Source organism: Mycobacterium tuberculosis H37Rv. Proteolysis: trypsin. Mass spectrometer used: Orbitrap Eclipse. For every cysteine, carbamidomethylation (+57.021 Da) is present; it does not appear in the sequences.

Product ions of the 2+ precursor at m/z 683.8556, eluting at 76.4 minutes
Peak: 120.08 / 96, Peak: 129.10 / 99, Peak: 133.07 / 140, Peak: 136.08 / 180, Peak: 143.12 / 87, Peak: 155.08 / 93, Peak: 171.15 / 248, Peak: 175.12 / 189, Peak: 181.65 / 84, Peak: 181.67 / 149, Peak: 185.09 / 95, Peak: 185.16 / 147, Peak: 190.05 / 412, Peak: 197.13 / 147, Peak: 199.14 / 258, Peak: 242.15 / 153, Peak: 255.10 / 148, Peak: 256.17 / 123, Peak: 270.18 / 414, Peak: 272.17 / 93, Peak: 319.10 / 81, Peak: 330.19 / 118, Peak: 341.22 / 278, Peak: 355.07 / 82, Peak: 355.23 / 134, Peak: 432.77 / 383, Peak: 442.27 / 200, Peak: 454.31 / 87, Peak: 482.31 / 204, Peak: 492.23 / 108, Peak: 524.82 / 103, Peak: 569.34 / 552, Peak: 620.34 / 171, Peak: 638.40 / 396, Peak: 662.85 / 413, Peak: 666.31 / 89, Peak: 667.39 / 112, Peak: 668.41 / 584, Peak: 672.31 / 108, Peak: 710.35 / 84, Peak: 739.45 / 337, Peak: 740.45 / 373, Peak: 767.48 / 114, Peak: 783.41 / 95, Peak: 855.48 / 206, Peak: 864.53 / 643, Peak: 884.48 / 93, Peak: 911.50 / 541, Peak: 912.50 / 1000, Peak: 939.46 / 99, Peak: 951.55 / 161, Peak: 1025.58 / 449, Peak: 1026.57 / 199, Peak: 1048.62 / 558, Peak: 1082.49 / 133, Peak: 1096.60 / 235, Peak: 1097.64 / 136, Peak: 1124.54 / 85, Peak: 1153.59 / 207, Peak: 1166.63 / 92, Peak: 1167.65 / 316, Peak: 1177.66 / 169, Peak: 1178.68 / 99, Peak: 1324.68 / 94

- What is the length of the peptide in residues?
  A total of 12 residues.

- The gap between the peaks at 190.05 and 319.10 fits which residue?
  The match is glutamate (E): gap 129.05, residue mass 129.04.

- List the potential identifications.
  [Acetyl]-M[Oxidation]EPSPVVSPLPR [0.99]

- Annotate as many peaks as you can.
  175.12 (y1); 190.05 (b1); 255.10 (b2-CH4SO); 272.17 (y2); 319.10 (b2); 432.77 (y8 2+); 482.31 (y4); 524.82 (y10 2+); 569.34 (y5); 668.41 (y6); 767.48 (y7); 864.53 (y8); 951.55 (y9); 1048.62 (y10); 1177.66 (y11)
Probable second peptide in the scan: VVAALGDTPVPVAR/2 at m/z 682.90, with 199.14 (b2); 270.18 (b3); 341.22 (b4); 638.40 (y6); 739.45 (y7); 911.50 (y9)